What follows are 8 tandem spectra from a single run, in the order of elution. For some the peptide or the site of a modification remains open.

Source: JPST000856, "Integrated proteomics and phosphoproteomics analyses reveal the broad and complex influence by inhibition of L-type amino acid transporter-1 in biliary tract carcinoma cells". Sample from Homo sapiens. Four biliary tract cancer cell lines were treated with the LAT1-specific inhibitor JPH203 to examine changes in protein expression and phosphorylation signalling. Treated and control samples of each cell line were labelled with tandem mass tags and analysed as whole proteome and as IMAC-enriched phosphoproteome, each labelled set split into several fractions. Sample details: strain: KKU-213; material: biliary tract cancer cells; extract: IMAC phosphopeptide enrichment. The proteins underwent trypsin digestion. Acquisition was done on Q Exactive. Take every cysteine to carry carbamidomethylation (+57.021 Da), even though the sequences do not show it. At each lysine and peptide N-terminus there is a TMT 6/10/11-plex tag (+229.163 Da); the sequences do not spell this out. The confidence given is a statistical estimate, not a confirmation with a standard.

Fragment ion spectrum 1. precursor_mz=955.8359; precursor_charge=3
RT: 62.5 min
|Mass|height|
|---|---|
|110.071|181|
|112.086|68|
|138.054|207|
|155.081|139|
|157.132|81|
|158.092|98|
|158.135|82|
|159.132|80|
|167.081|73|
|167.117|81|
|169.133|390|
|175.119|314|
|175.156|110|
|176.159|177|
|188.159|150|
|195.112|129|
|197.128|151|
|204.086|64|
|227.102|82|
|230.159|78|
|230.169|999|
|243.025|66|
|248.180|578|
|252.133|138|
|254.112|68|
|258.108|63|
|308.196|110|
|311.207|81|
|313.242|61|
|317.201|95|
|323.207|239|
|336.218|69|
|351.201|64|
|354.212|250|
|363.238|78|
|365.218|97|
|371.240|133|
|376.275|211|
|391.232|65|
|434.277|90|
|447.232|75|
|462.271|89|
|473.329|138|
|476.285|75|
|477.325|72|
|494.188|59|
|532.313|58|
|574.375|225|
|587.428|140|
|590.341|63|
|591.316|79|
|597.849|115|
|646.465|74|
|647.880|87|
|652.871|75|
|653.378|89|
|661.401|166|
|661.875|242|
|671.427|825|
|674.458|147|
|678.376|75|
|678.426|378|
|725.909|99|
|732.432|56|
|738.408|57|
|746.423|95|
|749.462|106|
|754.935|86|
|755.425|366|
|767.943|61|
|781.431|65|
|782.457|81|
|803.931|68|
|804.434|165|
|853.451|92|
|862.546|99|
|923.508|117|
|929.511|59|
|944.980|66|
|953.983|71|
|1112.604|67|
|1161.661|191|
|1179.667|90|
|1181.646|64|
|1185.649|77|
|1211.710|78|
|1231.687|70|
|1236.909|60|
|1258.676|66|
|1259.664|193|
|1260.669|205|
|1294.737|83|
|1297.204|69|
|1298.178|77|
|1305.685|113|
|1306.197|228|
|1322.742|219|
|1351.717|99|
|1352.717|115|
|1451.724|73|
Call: SKPYEGS[Phospho]QRN[Deamidated]STELAPPLPVR, 35% / SKPYEGSQRNST[Phospho]ELAPPLPVR via the M+1 peak, 15% / SKPYEGS[Phospho]QRNSTELAPPLPVR via the M+1 peak, 15% / SKPYEGSQRNS[Phospho]TELAPPLPVR via the M+1 peak, 10%
Measured neutral mass: 2864.486 Da
Peak identities under the best match:
230.169	cleaved tag
678.426	y6
175.119	y1
354.212	y3-NH3
1161.661	y11-H2O
661.401	y6-NH3
674.458	b2
371.240	y3
749.462	y7
862.546	y8
725.909	y13(2+)
158.092	y1-NH3
317.201	b1
1179.667	y11
646.465	a2
1297.204	b20-H3PO4(2+)
112.086	immonium R-NH3
590.341	y11(2+)
532.313	b5(2+)
732.432	y7-NH3

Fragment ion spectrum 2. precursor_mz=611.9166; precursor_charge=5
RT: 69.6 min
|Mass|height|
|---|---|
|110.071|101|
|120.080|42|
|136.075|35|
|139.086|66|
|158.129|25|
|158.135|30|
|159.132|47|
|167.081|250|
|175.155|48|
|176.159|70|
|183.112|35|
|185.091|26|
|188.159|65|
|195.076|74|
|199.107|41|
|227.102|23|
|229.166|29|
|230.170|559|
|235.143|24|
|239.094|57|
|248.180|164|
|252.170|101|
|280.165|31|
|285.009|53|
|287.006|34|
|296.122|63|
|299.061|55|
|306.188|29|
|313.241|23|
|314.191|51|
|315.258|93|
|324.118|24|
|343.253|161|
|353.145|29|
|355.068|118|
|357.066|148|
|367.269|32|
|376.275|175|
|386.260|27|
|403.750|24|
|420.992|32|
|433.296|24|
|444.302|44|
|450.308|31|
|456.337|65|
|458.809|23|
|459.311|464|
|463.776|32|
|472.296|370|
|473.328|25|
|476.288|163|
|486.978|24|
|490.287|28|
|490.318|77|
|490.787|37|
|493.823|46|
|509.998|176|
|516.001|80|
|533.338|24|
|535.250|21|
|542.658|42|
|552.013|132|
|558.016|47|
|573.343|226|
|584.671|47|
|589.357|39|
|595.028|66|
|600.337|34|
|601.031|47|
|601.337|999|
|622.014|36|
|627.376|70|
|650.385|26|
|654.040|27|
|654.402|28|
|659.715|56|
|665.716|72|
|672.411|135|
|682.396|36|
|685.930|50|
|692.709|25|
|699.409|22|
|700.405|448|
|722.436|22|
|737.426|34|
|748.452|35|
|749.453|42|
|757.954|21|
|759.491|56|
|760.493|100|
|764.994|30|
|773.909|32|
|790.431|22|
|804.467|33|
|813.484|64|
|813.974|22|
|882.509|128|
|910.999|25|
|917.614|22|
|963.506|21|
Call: IEEVLS[Phospho]PEGS[Phospho]PSKS[Phospho]PSKK, 65% / IEEVLS[Phospho]PEGSPS[Phospho]KS[Phospho]PSKK, 30%
Measured neutral mass: 3054.547 Da
Peak identities under the best match:
601.337	b3
230.170	cleaved tag
459.311	y4(2+)
700.405	b4
472.296	b2
167.081	PS-H2O internal
573.343	a3
376.275	y1
343.253	b1
672.411	a4
882.509	b6-H3PO4
315.258	a1
813.484	b5
493.823	y5-H3PO4(2+)
444.302	a2
542.658	y8(3+)
199.107	PE-CO internal
682.396	b4-H2O
367.269	y2(2+)
450.308	y4-H2O(2+)
185.091	PS internal
227.102	PE internal
917.614	y4

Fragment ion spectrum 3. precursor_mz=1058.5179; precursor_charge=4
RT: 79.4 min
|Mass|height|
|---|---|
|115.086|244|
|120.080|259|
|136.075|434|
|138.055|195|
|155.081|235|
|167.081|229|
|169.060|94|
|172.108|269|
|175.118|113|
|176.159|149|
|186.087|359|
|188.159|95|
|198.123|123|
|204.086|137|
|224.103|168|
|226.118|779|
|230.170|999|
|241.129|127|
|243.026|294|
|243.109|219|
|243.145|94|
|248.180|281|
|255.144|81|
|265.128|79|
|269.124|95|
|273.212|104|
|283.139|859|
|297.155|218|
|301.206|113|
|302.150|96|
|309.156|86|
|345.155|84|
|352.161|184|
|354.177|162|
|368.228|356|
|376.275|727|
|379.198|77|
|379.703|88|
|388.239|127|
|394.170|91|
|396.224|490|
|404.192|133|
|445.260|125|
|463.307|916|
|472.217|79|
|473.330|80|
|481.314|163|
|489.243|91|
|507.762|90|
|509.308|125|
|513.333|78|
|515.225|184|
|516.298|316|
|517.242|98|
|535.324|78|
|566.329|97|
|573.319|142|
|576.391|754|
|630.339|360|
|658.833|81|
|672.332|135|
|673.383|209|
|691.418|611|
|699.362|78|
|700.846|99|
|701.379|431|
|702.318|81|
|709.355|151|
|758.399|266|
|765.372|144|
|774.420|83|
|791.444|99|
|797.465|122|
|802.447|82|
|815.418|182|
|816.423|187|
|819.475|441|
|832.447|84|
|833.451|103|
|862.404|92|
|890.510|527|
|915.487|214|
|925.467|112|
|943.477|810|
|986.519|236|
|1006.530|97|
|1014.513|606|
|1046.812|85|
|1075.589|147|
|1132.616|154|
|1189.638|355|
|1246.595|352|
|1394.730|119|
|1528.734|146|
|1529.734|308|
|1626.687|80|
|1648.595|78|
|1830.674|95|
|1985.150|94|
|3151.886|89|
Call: ASGAGGAGGQAYS[Phospho]PGQPQGLLGPQAYGQGFGGGQAQDLSK via the M+2 peak, 99%
Measured neutral mass: 4230.042 Da (M+2 peak)
Peak identities:
230.170	cleaved tag
463.307	y2
283.139	PGQ internal
943.477	b10
226.118	QP internal
576.391	y3
376.275	y1
691.418	y4
1014.513	b11
890.510	y6
396.224	PQGL internal
819.475	y5
136.075	immonium Y
701.379	b7
630.339	b6
186.087	GQ internal
1189.638	y10
1246.595	b13-H3PO4
516.298	b4
1529.734	b16-H3PO4+i
758.399	b8
120.080	immonium F
986.519	a11
155.081	PG internal
243.109	GGQ internal
297.155	PQA internal
915.487	a10
673.383	a7
816.423	b9+i
815.418	b9
354.177	QPQ internal
1132.616	y9
1075.589	y8
1528.734	b16-H3PO4
573.319	b5
388.239	b2
509.308	PQGLL internal
445.260	b3
198.123	QP-CO internal
301.206	b1
925.467	b10-H2O
273.212	a1
517.242	PQAYG internal
566.329	PQGLLG internal
802.447	y5-NH3

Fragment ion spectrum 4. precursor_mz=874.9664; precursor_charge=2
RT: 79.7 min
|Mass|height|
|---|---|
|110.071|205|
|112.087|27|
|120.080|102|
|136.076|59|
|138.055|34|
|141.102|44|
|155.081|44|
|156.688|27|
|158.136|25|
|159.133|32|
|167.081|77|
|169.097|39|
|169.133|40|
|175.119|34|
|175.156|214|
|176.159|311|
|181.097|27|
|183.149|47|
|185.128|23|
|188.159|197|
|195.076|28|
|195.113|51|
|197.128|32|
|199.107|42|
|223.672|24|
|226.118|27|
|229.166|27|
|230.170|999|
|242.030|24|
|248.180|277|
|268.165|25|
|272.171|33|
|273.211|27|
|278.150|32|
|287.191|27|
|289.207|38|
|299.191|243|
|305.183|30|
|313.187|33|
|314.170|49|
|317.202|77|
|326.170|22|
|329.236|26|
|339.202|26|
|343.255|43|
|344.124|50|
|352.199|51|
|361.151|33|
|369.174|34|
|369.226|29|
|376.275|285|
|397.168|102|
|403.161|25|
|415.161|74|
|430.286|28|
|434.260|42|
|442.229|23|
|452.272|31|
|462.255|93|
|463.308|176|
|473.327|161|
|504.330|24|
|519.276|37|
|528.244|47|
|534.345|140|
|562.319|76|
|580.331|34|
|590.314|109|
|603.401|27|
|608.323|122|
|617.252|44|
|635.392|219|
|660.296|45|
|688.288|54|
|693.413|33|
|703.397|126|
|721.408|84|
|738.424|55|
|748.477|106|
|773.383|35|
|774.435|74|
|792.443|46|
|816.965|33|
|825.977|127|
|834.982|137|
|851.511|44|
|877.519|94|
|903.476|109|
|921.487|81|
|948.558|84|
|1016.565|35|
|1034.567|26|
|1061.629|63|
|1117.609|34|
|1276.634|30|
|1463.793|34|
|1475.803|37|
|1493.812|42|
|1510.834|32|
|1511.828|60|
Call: S[Phospho]YGALAEITASK, 99%
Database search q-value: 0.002
Measured neutral mass: 1747.918 Da
Peak identities:
230.170	cleaved tag
376.275	y1
635.392	y4
463.308	y2
534.345	y3
825.977	parent-H3PO4(2+)
703.397	b5-H3PO4
903.476	b7-H3PO4
590.314	b4-H3PO4
748.477	y5
397.168	b1
877.519	y6
462.255	b2-H3PO4
948.558	y7
774.435	b6-H3PO4
136.076	immonium Y
688.288	b4
314.170	LAE internal
660.296	a4
617.252	b3
519.276	b3-H3PO4
1016.565	b8-H3PO4
369.174	a1
1117.609	b9-H3PO4
313.187	GALA internal

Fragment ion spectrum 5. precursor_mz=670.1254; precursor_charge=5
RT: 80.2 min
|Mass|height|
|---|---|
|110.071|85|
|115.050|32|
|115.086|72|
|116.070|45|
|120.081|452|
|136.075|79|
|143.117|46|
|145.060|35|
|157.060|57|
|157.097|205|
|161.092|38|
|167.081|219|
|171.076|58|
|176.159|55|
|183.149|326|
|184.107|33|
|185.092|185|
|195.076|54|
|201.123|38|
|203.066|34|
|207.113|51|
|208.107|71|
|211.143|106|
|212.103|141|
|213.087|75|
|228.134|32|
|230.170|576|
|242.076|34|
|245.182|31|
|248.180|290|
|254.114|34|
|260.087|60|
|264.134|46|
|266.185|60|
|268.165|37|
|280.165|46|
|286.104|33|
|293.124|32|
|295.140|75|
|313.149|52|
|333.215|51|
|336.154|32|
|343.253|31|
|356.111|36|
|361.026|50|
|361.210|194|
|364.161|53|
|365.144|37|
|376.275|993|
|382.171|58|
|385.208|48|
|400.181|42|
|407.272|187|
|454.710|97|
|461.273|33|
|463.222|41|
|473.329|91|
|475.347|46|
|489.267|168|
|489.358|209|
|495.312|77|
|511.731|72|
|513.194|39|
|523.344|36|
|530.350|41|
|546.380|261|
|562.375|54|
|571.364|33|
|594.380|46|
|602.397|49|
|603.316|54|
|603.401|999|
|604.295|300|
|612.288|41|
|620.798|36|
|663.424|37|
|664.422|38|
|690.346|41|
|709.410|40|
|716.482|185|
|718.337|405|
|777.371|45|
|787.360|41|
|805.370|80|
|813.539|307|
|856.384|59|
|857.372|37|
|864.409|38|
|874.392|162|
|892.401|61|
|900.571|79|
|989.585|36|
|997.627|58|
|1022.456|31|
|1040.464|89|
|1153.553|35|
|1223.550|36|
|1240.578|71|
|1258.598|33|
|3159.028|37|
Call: MQN[Deamidated]NS[Phospho]SPSISPNTSFTSDGSPSPLGGIK, 65% / MQNN[Deamidated]S[Phospho]SPSISPNTSFTSDGSPSPLGGIK, 20%
Measured neutral mass: 3345.591 Da
Peak identities under the best match:
603.401	y4
376.275	y1
230.170	cleaved tag
120.081	immonium F
718.337	b4
183.149	PL-CO internal
813.539	y6
604.295	b3
546.380	y3
167.081	SP-H2O internal
489.358	y2
157.097	SP-CO internal
361.210	b1
407.272	y6(2+)
716.482	y5
185.092	SP internal
489.267	b2
874.392	b6-H3PO4
212.103	PN internal
211.143	PL internal
900.571	y7
295.140	PNT-H2O internal
260.087	SDG internal
997.627	y8
313.149	PNT internal
333.215	a1
385.208	SPSI internal
400.181	SPNT internal
787.360	b5-H3PO4
690.346	a4
201.123	SI internal
268.165	PLG internal
145.060	GS internal
203.066	SD internal
242.076	SDG-H2O internal
1258.598	b10-H3PO4
461.273	a2
184.107	PN-CO internal
115.050	GG internal
336.154	TSF internal
228.134	LGG internal
245.182	y2(2+)

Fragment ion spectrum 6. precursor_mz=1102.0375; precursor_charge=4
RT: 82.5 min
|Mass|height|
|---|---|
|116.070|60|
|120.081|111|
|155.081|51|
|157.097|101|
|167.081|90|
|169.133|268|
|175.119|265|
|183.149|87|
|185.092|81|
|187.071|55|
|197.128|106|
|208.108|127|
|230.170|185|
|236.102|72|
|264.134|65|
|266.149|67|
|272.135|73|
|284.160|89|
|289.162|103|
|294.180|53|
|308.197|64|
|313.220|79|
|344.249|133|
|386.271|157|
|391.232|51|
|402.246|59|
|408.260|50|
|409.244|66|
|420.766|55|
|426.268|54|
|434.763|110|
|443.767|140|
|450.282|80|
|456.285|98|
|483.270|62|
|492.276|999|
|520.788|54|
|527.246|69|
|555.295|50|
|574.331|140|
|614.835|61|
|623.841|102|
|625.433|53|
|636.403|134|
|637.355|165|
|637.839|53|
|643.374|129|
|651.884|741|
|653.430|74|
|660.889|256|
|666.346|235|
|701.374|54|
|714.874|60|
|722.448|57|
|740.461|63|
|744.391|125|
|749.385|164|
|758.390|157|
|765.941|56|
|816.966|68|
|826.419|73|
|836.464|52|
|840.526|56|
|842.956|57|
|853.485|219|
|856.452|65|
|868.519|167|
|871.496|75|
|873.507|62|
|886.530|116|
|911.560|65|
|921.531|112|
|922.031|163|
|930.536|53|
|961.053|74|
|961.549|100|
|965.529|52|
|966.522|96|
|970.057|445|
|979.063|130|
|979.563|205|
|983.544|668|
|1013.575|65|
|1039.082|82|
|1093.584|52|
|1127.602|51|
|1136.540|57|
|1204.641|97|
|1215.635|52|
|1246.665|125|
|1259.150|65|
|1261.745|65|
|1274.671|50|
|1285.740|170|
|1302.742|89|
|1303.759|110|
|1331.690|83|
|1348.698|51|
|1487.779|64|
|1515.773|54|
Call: RGPLSQN[Deamidated]GSFGPS[Phospho]PVS[Phospho]GGECSPPLTVEPPVRPLSATLNR, 90%
Measured neutral mass: 4404.121 Da
Peak identities:
492.276	b7(2+)
651.884	y12-H2O(2+)
983.544	b7
970.057	y18-H2O(2+)
169.133	PV-CO internal
175.119	y1
660.889	y12(2+)
666.346	b11(2+)
853.485	y8-H2O
979.563	y18(2+)+i
230.170	cleaved tag
868.519	b6
637.355	PPLTVE internal
749.385	b13-H3PO4(2+)
922.031	y17-NH3(2+)
386.271	b1
574.331	y5
636.403	b4-NH3
979.063	y18(2+)
1246.665	a10
921.531	y17-H2O(2+)
120.081	immonium F
434.763	b6(2+)
197.128	PV internal
289.162	y2
157.097	SP-CO internal
966.522	b7-NH3
167.081	SP-H2O internal
1331.690	b11
185.092	SP internal
450.282	PPVR internal
871.496	y8
653.430	b4
272.135	y2-NH3
409.244	PPLT internal
1013.575	y19-H2O(2+)
308.197	PPL internal
740.461	b5
483.270	b7-H2O(2+)
714.874	b12(2+)
402.246	y3
722.448	b5-H2O
840.526	a6
765.941	y14-H2O(2+)
187.071	GE internal
520.788	b8(2+)
426.268	b2-NH3
625.433	a4
930.536	y17(2+)
294.180	PPV internal
637.839	b10(2+)
965.529	b7-H2O
1093.584	y20-H2O(2+)
1127.602	b9
155.081	GP internal
1274.671	b10
555.295	b9-H2O(2+)

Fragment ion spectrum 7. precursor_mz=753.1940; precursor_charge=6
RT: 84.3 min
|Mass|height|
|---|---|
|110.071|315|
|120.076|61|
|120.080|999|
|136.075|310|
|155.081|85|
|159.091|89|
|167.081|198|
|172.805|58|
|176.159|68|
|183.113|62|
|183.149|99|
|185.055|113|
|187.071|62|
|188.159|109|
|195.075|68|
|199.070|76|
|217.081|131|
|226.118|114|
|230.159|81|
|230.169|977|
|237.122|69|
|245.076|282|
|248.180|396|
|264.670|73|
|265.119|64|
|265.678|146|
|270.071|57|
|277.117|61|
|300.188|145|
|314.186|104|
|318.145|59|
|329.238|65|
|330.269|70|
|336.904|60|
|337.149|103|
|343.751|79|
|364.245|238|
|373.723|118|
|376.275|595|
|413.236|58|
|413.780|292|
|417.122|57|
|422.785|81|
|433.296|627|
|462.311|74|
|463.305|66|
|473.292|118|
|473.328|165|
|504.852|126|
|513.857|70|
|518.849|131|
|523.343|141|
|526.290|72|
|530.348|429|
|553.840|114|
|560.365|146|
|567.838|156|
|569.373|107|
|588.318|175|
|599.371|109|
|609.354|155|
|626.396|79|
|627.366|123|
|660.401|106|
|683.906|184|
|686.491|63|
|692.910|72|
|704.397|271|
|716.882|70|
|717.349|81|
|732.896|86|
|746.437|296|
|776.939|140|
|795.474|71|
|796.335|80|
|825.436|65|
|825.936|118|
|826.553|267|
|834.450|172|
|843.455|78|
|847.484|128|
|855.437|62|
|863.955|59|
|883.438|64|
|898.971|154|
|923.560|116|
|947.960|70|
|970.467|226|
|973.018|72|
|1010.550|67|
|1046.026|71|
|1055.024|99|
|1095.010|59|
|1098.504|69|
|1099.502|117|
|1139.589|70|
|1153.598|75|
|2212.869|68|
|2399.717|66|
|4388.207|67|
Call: VKAS[Phospho]PITNDGEDEFVPS[Phospho]DGLDKDEYTFS[Phospho]PGK, 99%
Measured neutral mass: 4513.120 Da
Peak identities:
120.080	immonium F
230.169	cleaved tag
433.296	y2
376.275	y1
530.348	y3
136.075	immonium Y
746.437	y5-H3PO4
413.780	b4-H3PO4(2+)
245.076	ED internal
826.553	b4-H3PO4
683.906	b9-H3PO4(2+)
588.318	DKD internal
834.450	b12-H3PO4(2+)
567.838	b6(2+)
609.354	b7-H2O(2+)
898.971	b13-H3PO4(2+)
265.678	y3(2+)
300.188	y4-H3PO4(2+)
776.939	b11-H3PO4(2+)
518.849	b6-H3PO4(2+)
217.081	ED-CO internal
847.484	y6-H3PO4
373.723	y5-H3PO4(2+)
473.292	DK internal
599.371	y4-H3PO4
569.373	b7-H3PO4(2+)
732.896	b9(2+)
155.081	PG internal
343.751	b2(2+)
626.396	b8-H3PO4(2+)
462.311	b5-H3PO4(2+)
947.960	b13(2+)
1139.589	y8-H3PO4
237.122	YT-CO internal
1010.550	y7-H3PO4
329.238	b1
265.119	YT internal
883.438	b12(2+)
686.491	b2
855.437	y10(2+)
187.071	GE internal
277.117	EF internal
863.955	y11-H3PO4(2+)
417.122	DGED internal

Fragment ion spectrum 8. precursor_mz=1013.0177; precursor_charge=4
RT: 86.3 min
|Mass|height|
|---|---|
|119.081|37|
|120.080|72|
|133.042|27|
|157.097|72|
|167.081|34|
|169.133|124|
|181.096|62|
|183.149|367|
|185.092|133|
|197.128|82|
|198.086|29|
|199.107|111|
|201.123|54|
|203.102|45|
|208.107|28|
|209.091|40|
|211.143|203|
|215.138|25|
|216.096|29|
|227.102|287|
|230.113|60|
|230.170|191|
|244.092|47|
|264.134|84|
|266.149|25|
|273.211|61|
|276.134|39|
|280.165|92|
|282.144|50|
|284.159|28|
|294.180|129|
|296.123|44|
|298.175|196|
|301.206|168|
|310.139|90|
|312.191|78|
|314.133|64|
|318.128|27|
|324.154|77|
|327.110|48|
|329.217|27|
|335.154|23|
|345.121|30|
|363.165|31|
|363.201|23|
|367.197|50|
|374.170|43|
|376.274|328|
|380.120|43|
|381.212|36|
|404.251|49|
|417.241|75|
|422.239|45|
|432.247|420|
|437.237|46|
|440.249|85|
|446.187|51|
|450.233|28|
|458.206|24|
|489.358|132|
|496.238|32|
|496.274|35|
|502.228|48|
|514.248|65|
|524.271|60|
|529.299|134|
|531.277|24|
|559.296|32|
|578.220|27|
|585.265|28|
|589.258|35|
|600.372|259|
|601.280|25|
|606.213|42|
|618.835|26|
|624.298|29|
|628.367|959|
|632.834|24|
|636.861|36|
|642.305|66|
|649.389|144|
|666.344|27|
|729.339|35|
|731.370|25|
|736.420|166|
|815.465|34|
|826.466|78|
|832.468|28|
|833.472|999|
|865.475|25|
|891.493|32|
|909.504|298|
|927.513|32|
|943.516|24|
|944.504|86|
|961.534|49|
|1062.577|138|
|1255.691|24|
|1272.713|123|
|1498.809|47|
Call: AMPVPTTP[Oxidation]EFQS[Phospho]PVTTDQPISPEPITQPSCIK via the M+1 peak, 30% / AMPVPTTPEFQS[Phospho]P[Oxidation]VTTDQPISPEPITQPSCIK via the M+1 peak, 30% / AMPVPTTPEFQS[Phospho]PVTTDQP[Oxidation]ISPEPITQPSCIK via the M+1 peak, 30%
Measured neutral mass: 4048.042 Da (M+1 peak)
Peak identities under the best match:
833.472	y5
628.367	b4
432.247	b2
183.149	PI-CO internal
376.274	y1
909.504	b7-H2O
227.102	PE internal
600.372	a4
211.143	PI internal
298.175	VPT internal
230.170	cleaved tag
301.206	b1
736.420	y4
649.389	y3
1062.577	y7
529.299	b3
185.092	SP internal
489.358	y2
294.180	PVP internal
169.133	PV-CO internal
1272.713	y9
199.107	PT internal
280.165	VPT-H2O internal
944.504	y6-NH3
440.249	PITQ internal
197.128	PV internal
312.191	PIT internal
826.466	b6
324.154	PEP internal
417.241	y5(2+)
120.080	immonium F
157.097	SP-CO internal
642.305	PVTTDQ internal
514.248	PVTTD internal
314.133	SPE internal
181.096	PT-H2O internal
273.211	a1
230.113	TQ internal
524.271	PISPE internal
201.123	VT internal
446.187	TTDQ internal
961.534	y6
404.251	a2
327.110	PSC-H2O internal
1498.809	y11
244.092	DQ internal
437.237	PEPI internal
203.102	TT internal
296.123	SPE-H2O internal
209.091	PE-H2O internal
276.134	FQ internal
636.861	y9(2+)
496.274	PVPTT internal
815.465	y5-H2O
167.081	SP-H2O internal
927.513	b7
345.121	PSC internal
216.096	DQ-CO internal
133.042	immonium C(cam)
318.128	TTD internal
666.344	PEPITQ internal
215.138	IT internal
943.516	y6-H2O
1255.691	y9-NH3
458.206	PSCI internal